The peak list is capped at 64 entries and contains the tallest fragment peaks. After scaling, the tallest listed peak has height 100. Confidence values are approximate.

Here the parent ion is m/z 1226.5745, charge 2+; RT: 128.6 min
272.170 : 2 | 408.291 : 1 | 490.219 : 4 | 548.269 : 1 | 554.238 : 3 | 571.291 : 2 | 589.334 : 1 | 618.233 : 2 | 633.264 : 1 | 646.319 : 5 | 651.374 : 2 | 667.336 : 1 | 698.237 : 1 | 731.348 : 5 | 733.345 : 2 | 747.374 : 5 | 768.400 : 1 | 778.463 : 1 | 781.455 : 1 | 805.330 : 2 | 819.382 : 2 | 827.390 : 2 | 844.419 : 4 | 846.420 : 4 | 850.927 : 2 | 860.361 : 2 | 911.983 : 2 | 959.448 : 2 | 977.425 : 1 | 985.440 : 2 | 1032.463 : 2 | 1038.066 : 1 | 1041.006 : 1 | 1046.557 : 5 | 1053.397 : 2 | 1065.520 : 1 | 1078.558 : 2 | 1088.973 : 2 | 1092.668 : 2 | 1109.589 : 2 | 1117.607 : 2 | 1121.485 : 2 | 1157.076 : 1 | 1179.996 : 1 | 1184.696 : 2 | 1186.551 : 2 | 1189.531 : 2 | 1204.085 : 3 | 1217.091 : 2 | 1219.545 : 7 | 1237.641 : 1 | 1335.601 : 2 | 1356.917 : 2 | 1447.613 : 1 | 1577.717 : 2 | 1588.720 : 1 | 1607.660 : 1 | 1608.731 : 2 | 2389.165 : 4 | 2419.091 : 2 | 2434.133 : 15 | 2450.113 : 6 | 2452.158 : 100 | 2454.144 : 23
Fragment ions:
* 490.22 = y(4)
* 571.29 = y(5)-H2O
* 646.32 = y(6)
* 731.35 = b(7)
* 747.37 = y(7)
* 827.39 = b(8)-NH3
* 844.42 = b(8)
* 846.42 = y(8)
* 959.45 = b(9)
* 1041.01 = y(19)++
* 1046.56 = y(10)
* 1117.61 = y(11)
* 1335.60 = b(12)
* 1588.72 = b(15)-H2O
* 1608.73 = y(15)
* 2452.16 = parent
Top hit: NAADM[Oxidation]VLLDDNFASIVTGVEEGR (highly likely)
Calculated mass: 2451.1588 Da | Share of listed intensity explained: 53% | Bond coverage: 10 of 22 | Protein's organism: Homo sapiens | Residues the ladder does not order: N1-D4, M5-L7, D10-F12, S14-I15, G18-V19, E20-R23

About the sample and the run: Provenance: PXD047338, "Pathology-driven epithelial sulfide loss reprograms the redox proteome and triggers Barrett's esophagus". The sample was prepared from Homo sapiens. Sample conditions: material: esophageal biopsy. The sample was digested using trypsin. Spectrometer: timsTOF Pro 2.